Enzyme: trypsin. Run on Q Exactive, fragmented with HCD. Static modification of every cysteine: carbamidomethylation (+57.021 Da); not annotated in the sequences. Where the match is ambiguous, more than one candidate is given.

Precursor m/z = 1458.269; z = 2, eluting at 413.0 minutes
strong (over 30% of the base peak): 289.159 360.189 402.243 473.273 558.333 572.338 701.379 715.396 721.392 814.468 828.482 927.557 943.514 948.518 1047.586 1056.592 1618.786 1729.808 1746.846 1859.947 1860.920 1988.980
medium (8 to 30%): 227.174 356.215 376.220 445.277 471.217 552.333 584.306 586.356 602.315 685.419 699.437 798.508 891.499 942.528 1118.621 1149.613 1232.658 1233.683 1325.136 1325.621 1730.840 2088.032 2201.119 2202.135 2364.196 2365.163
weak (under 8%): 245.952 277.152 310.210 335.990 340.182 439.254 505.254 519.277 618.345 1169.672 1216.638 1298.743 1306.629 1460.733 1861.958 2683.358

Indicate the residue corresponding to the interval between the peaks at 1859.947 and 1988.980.
Peak-to-peak difference 129.033; matches glutamate (E), residue mass 129.043.

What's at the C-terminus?
R = arginine.

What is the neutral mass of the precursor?
Evaluating 2 × (m/z − 1.00728) gives 2914.523 Da.

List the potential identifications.
ILEPVYLVEIQCPENAVGGIYGVLNR
Assignment confidence: 99%

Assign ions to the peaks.
289.16 y2 | 402.24 y3 | 558.33 y5 | 721.39 y6 | 891.50 y8 | 948.52 y9 | 1047.59 y10 | 1118.62 y11 | 1232.66 y12 | 1618.79 y15 | 1746.85 y16 | 1859.95 y17 | 1988.98 y18 | 2088.03 y19 | 2201.12 y20 | 2364.20 y21 | 227.17 b2 | 356.22 b3 | 552.33 b5 | 715.40 b6 | 828.48 b7 | 927.56 b8 | 1056.59 b9 | 1169.67 b10 | 1729.81 y16-17 | 277.15 YL internal | 340.18 LEP internal | 360.19 PVY internal | 376.22 VYL internal | 439.25 LEPV internal | 473.27 PVYL internal | 572.34 PVYLV internal | 701.38 PVYLVE internal | 2202.14 y20 isotope